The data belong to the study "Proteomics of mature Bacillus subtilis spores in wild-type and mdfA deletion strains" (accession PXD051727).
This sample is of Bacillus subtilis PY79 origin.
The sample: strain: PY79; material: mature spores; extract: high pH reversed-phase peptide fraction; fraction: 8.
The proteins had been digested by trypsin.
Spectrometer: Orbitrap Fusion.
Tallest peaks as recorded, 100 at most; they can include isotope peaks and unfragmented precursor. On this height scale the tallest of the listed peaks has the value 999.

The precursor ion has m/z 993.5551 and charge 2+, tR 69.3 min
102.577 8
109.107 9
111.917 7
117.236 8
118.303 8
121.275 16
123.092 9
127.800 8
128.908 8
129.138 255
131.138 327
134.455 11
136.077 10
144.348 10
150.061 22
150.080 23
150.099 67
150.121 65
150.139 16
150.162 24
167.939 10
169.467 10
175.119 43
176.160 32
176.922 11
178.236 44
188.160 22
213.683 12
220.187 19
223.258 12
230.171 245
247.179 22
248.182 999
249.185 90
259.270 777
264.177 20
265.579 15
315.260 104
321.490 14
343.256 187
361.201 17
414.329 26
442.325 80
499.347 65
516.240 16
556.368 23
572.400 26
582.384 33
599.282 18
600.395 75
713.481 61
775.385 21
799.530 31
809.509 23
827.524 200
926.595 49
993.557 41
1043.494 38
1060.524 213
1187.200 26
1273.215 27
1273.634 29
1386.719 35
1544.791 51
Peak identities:
mz,ion
175.119,y1
361.201,y2
775.385,y7
1060.524,y10
1273.634,y12
1386.719,y13
1544.791,y15
343.256,b1
442.325,b2
499.347,b3
600.395,b4
713.481,b5
827.524,b6
926.595,b7
1043.494,y10-NH3
582.384,b4-H2O
809.509,b6-H2O
315.260,a1
414.329,a2
572.400,a4
799.530,a6
993.557,precursor++
230.171,intact tag
129.138,tag reporter
131.138,tag reporter
Match: (+229.16)-LVGTLNVPSTGGAQTWR
How sure: 0.99
PTMs: a TMT 6/10/11-plex tag on the N-terminus
Monoisotopic mass: 1985.0897 Da
Error: +3.0 ppm
Intensity explained: 47%
Protein match: Arabinoxylan arabinofuranohydrolase (xynD, Q45071)
Position in protein: 459-475
Protein's organism: Bacillus subtilis
Observed mass: 1985.096 Da